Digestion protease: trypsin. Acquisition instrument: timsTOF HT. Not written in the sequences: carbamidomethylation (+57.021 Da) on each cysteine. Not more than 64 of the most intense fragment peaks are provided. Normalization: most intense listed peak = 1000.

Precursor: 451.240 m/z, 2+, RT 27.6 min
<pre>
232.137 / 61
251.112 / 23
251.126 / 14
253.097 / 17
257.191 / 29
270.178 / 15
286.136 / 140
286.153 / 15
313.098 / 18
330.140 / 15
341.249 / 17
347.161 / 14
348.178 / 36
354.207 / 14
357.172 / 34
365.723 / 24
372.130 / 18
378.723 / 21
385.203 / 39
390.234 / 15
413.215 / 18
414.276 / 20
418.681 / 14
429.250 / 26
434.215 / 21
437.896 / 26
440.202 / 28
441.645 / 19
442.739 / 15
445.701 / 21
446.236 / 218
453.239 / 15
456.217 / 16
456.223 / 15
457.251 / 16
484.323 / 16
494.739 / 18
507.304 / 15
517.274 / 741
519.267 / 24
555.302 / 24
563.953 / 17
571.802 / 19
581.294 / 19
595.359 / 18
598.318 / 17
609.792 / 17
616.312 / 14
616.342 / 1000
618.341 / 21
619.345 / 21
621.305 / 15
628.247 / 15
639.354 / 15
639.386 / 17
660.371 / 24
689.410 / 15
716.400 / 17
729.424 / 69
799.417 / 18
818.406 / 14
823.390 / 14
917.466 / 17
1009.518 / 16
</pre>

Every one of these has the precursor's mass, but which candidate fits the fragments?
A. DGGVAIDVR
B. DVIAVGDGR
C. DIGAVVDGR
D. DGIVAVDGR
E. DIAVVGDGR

D - DGIVAVDGR.

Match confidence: 0.99
Annotated peaks: 232.137 y2, 270.178 internal-GIV, 286.136 b3, 330.140 y3-NH3, 347.161 y3, 385.203 b4, 446.236 y4, 517.274 y5, 555.302 b6, 598.318 y6-H2O, 616.342 y6, 729.424 y7